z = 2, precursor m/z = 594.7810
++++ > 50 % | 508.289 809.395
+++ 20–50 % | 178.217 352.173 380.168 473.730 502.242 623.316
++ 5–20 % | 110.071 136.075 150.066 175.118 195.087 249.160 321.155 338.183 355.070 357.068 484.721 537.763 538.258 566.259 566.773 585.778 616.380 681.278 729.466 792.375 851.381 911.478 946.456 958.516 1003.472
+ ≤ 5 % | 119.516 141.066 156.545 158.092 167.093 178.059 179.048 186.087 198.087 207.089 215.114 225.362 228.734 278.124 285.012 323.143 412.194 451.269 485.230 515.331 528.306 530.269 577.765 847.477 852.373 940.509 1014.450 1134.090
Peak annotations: {"y1": 175.118, "y2": 338.183, "y3": 451.269, "y4": 508.289, "y5": 623.316, "y6": 809.395, "y7": 946.456, "y7++": 473.730, "y8": 1003.472, "y8++": 502.242, "y9++": 537.763, "b3": 186.087, "b5": 380.168, "b7": 681.278, "b9": 851.381, "b10": 1014.450, "y2-NH3": 321.155, "y6-NH3": 792.375, "a3": 158.092, "a5": 352.173, "precursor-H2O++": 585.778, "GH-CO internal": 167.093, "GH internal": 195.087, "immonium H": 110.071, "immonium Y": 136.075}
Interpretation: GGAGHWN[+0.9840]GLYR, 99%
Calculated mass: 1187.5472 Da
Matched intensity: 70%
Cleavages seen: 9 of 10
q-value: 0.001
Protein: Inositol 1,4,5-trisphosphate-gated calcium channel ITPR3 (ITPR3, Q14573)
Location: 295-305
Taxon: Homo sapiens
Neutral mass: 1187.547 Da
Stretches of unproven order: none

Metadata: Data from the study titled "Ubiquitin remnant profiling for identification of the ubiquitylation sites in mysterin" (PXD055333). Material from Homo sapiens was analysed. Sample conditions: strain: HEK293T; material: cells; genotype: mysterin RZ finger mutant (H4509A) overexpression; extract: K-ε-GG ubiquitin remnant peptide enrichment. Proteins were cut into peptides with trypsin. Mass spectrometer Orbitrap Fusion Lumos, fragmentation HCD.